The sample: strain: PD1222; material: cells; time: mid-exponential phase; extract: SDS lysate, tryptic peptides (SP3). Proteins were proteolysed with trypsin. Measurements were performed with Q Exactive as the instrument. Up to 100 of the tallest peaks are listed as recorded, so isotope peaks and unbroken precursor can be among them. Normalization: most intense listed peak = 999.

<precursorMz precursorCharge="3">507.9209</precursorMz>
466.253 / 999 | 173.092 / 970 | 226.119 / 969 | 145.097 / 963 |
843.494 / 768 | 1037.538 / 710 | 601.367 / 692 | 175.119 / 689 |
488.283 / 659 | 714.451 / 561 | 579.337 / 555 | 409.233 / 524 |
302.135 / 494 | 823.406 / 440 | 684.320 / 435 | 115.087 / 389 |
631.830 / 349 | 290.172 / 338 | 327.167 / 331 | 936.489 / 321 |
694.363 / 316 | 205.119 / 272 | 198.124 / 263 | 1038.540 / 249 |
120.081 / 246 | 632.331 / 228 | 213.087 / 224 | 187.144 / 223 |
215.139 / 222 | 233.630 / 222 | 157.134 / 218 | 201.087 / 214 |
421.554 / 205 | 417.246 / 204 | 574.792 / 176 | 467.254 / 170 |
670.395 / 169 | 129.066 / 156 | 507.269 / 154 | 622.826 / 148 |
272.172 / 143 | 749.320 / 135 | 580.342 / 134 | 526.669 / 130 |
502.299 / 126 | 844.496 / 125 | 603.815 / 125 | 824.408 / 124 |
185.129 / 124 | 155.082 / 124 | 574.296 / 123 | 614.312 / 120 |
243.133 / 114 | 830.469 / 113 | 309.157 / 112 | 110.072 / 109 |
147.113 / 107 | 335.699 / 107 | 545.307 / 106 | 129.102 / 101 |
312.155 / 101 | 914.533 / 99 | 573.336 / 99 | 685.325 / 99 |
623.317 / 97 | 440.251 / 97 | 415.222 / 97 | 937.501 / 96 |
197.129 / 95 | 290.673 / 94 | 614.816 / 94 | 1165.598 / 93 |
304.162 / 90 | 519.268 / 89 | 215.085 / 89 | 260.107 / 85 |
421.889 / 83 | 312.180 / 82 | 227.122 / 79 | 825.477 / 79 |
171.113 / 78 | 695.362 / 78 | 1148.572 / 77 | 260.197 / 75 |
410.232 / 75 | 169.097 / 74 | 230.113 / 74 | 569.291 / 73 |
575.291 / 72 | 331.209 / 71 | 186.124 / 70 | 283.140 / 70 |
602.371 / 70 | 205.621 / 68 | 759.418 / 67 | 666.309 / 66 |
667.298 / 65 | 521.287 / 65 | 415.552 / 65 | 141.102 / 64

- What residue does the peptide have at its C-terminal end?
  Arginine, symbol R.

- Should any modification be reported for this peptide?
  No, nothing to report.

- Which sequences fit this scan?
  AGMPQTLEDLGPHR [99%]

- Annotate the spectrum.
  y4+	466.253
y9+	1037.538
y1+	175.119
y5+	579.337
y3+	409.233
y7+	823.406
int PQTLED	684.320
y11++	631.830
y5++	290.172
int PQT	327.167
y8+	936.489
y6+	694.363
y3++	205.119
y9+ isotope	1038.540
y11++ isotope	632.331
y4++	233.630
y11+++	421.554
y10-NH3++	574.792
y4+ isotope	467.254
b2+	129.066
y11-H2O++	622.826
y5+ isotope	580.342
y7+ isotope	824.408
y10-H2O++	574.296
int PQT-H2O	309.157
imm H	110.072
int PQTLED isotope	685.325
y11-NH3++	623.317
int PQTL	440.251
y8+ isotope	937.501
y5++ isotope	290.673
y10+	1165.598
y9++	519.268
b3+	260.107
y11+++ isotope	421.889
y2+	312.180
y6+ isotope	695.362
y10-NH3+	1148.572
y3+ isotope	410.232
int PQTLE	569.291
y10-NH3++ isotope	575.291
y3++ isotope	205.621
Probable co-eluting peptide: TAELLAIER, charge 2, m/z 508.29; its peaks: b2+ 173.092, b3+ 302.135, y2+ 304.162, b4+ 415.222, y3+ 417.246, y4+ 488.283, y5+ 601.367, y6+ 714.451, y7+ 843.494, y8+ 914.533